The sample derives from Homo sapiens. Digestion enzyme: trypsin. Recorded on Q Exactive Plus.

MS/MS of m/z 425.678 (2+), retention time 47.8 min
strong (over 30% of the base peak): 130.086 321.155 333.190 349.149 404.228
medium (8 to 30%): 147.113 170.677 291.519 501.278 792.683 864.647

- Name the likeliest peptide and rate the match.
  [Gln->pyro-Glu]-QAS[Phospho]PAWK - 99%

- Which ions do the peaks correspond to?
  349.149 (b4-H3PO4), 404.228 (y3), 333.190 (y2), 130.086 (y1-NH3), 147.113 (y1), 501.278 (y4)

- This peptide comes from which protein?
  Male-enhanced antigen 1 (MEA1, Q16626), residues 179 to 185.

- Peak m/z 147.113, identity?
  m/z 147.113: y1, the last residue (K), charge 1+.